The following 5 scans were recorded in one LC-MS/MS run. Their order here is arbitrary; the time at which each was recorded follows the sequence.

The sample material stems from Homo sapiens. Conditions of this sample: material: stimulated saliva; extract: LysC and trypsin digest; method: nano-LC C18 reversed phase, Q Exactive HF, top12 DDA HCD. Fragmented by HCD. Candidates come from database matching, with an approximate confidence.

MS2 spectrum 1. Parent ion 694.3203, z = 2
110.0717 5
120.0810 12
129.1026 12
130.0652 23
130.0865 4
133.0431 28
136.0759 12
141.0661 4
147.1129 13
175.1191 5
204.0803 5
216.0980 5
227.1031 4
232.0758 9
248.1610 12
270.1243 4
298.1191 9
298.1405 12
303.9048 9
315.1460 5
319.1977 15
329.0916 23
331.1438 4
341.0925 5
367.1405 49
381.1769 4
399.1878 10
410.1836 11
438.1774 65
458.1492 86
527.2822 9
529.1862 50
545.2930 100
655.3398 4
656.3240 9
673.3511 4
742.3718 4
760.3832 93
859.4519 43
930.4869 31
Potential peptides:
- (-17.03)-QWC(+57.02)AVSQPEATK	0.99
Annotation: y1-H2O at 129.1026; y1-NH3 at 130.0865; imm(C(cam)) at 133.0431; y1 at 147.1129; int. C(+57.02)A-CO at 204.0803; int. SQ at 216.0980; int. PE at 227.1031; int. C(+57.02)A at 232.0758; y2 at 248.1610; a2 at 270.1243; b2 at 298.1191; int. PEA at 298.1405; y3 at 319.1977; int. C(+57.02)AV at 331.1438; int. PEAT at 399.1878; b3 at 458.1492; y5-H2O at 527.2822; b4 at 529.1862; y5 at 545.2930; y6-H2O at 655.3398; y6-NH3 at 656.3240; y6 at 673.3511; y7-H2O at 742.3718; y7 at 760.3832; y8 at 859.4519; y9 at 930.4869
tR = 96.6 min

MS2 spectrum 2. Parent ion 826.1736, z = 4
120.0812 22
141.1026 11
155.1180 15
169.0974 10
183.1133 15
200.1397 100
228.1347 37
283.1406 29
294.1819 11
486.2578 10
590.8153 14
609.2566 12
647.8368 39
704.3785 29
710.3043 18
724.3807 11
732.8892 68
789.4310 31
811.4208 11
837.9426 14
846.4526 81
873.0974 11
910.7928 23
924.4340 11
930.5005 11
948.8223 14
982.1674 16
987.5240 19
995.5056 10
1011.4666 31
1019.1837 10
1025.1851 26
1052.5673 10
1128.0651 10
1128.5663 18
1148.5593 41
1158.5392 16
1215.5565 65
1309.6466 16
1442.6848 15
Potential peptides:
- RFQEHLQLQNLGINPANIGFSTLTMESDK	0.99
Annotation: imm(F) at 120.0812; int. PA-CO at 141.1026; int. PA at 169.0974; int. NL-CO at 200.1397; int. NL at 228.1347; int. NPA at 283.1406; b9++ at 590.8153; y5 at 609.2566; b10++ at 647.8368; b11++ at 704.3785; y6 at 710.3043; b12-NH3++ at 724.3807; b12++ at 732.8892; b13++ at 789.4310; b6 at 811.4208; b14-NH3++ at 837.9426; b14++ at 846.4526; y8 at 924.4340; b16++ at 930.5005; b17++ at 987.5240; y19-H2O++ at 995.5056; y9 at 1011.4666; b8 at 1052.5673; y10 at 1158.5392; y11 at 1215.5565; y13 at 1442.6848
tR = 136.2 min

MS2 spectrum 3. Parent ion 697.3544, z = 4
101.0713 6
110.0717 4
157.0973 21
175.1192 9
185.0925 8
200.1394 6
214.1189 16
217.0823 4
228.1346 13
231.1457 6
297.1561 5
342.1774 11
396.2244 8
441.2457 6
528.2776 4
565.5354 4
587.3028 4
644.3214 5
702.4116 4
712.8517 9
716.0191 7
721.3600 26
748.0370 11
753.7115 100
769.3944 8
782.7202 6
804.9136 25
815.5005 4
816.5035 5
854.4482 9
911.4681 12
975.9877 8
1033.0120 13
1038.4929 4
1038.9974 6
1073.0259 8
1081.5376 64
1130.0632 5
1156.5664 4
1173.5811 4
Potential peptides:
- GGVQVSPPNENVAIHNPFRPWWER	0.99
Annotation: imm(Q) at 101.0713; imm(H) at 110.0717; int. GV at 157.0973; y1 at 175.1192; int. SP at 185.0925; int. VQ-CO at 200.1394; b3 at 214.1189; int. VQ at 228.1346; b4 at 342.1774; b5 at 441.2457; b6 at 528.2776; y8++ at 587.3028; y9++ at 644.3214; y10++ at 712.8517; y17+++ at 721.3600; y18+++ at 753.7115; y11++ at 769.3944; y19+++ at 782.7202; y12++ at 804.9136; y13++ at 854.4482; y14++ at 911.4681; y15++ at 975.9877; y16++ at 1033.0120; y17-NH3++ at 1073.0259; y17++ at 1081.5376; y18++ at 1130.0632; y8-NH3 at 1156.5664
tR = 129.3 min

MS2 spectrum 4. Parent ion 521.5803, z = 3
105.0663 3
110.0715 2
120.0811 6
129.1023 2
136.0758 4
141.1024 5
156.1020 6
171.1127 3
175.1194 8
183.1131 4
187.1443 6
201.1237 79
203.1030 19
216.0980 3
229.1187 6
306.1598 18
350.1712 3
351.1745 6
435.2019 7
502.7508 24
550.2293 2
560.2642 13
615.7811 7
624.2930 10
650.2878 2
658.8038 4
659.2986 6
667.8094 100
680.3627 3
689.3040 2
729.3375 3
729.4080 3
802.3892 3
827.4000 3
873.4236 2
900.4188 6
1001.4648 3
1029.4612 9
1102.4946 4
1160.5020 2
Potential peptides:
- DISQDNALRDEMR	0.99
Annotation: y1 at 175.1194; a2 at 201.1237; int. SQ at 216.0980; b2 at 229.1187; y2 at 306.1598; y3 at 435.2019; y8++ at 502.7508; y4 at 550.2293; y9++ at 560.2642; y10-NH3++ at 615.7811; y10++ at 624.2930; y11-H2O++ at 658.8038; y11-NH3++ at 659.2986; y11++ at 667.8094; y5-NH3 at 689.3040; y6-NH3 at 802.3892; y7-NH3 at 873.4236; y9-NH3 at 1102.4946
tR = 72.9 min

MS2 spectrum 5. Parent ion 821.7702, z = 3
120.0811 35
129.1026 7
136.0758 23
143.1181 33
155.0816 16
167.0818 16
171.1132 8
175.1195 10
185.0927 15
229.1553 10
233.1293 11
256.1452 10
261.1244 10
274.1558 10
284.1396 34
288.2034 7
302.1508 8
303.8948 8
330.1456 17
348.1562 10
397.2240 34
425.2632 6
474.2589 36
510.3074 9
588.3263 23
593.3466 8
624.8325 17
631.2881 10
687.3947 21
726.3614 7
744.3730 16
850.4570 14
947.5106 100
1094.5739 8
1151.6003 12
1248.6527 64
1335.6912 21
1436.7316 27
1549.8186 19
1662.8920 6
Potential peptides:
- GLPSYPWILTSPGFPYVYHIR	0.99
Annotation: imm(F) at 120.0811; imm(Y) at 136.0758; a2 at 143.1181; int. PG at 155.0816; int. PS-H2O at 167.0818; b2 at 171.1132; y1 at 175.1195; int. PS at 185.0927; int. YP-CO at 233.1293; int. PW-CO at 256.1452; int. YP at 261.1244; int. PW at 284.1396; y2 at 288.2034; int. PGF at 302.1508; int. PSY-H2O at 330.1456; int. PSY at 348.1562; int. PWI at 397.2240; y3 at 425.2632; y7++ at 474.2589; int. PWIL at 510.3074; y4 at 588.3263; y10++ at 624.8325; int. PSYPW at 631.2881; y5 at 687.3947; int. PSYPWI at 744.3730; y6 at 850.4570; y7 at 947.5106; y8 at 1094.5739; y9 at 1151.6003; y10 at 1248.6527; y11 at 1335.6912; y12 at 1436.7316; y13 at 1549.8186; y14 at 1662.8920
tR = 145.3 min